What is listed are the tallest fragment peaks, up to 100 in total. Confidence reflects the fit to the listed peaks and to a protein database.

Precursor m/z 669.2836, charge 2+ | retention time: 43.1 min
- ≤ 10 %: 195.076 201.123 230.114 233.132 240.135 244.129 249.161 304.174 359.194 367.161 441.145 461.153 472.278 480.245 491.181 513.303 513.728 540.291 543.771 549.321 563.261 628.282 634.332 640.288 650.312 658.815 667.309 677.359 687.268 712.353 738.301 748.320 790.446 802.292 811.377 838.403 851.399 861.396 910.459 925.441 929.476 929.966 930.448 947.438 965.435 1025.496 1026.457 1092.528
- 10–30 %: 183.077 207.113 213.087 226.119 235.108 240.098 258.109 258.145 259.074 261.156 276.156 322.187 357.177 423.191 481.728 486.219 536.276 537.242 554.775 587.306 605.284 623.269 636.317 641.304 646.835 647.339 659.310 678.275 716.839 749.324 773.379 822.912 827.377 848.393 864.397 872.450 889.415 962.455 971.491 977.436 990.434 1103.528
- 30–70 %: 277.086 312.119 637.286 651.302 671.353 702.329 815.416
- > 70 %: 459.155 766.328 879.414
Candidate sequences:
1. [Gln->pyro-Glu]-QAEM[Oxidation]LDDLM[Oxidation]EK (prob. 0.99)
PTMs: cyclisation to pyroglutamate on the N-terminus, oxidation on M4 and oxidation on M9
Formula: C54H88N12O23S2
Precursor error: -0.0 ppm
Intensity explained: 42%
Bond coverage: 8 of 10
Protein match: Adenylate kinase 2, mitochondrial (AK2, P54819)
Location: 107-117
Precursor neutral mass: 1336.553 Da
Fragment ions: 766.328 = y6; 459.155 = b4; 879.414 = y7; 637.286 = precursor-CH4SO^2+; 651.302 = y5; 312.119 = b3; 702.329 = y6-CH4SO; 815.416 = y7-CH4SO; 423.191 = y3; 536.276 = y4; 183.077 = b2; 276.156 = y2; 258.145 = y2-H2O; 481.728 = y8-CH4SO^2+; 587.306 = y5-CH4SO; 962.455 = y8-CH4SO; 623.269 = b6-CH4SO; 861.396 = y7-H2O; 1026.457 = y8; 513.728 = y8^2+; 802.292 = b7; 748.320 = y6-H2O; 491.181 = int. M[Oxidation]LDD; 472.278 = y4-CH4SO; 359.194 = y3-CH4SO; 687.268 = b6; 441.145 = b4-H2O

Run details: Species of origin: Homo sapiens. Protease used: trypsin. Instrument = Q Exactive; fragmentation = HCD.